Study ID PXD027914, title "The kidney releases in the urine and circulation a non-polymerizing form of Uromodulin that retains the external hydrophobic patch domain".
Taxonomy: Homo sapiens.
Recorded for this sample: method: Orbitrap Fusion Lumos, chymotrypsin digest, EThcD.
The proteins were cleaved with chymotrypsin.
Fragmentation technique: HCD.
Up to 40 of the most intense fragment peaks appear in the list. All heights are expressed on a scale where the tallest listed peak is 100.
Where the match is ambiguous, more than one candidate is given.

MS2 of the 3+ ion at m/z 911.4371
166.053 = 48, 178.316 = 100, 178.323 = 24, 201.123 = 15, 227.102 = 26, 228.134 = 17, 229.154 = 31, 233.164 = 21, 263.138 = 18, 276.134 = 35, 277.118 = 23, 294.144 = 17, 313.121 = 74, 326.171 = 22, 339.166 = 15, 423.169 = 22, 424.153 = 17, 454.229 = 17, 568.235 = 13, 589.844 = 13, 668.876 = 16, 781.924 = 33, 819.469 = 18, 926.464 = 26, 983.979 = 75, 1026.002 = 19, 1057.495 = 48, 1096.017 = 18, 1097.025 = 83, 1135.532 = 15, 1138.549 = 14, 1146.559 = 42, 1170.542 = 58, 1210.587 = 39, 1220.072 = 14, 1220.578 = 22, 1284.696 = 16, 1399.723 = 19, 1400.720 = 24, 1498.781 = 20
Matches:
* M(ox)ISRTPEVTCVVVDVSHEDPEVQF	60%
* none of these	40%
Neutral mass: 2731.289 Da
Identified fragments: 276.134 -> y2-H2O, 277.118 -> y2-NH3, 294.144 -> y2, 326.171 -> internal-PEV, 454.229 -> internal-PEVQ, 926.464 -> b17-H2O++, 1057.495 -> b19++, 1097.025 -> b20-H2O++, 1170.542 -> b21++, 1220.072 -> b22++, 1220.578 -> b22++ isotope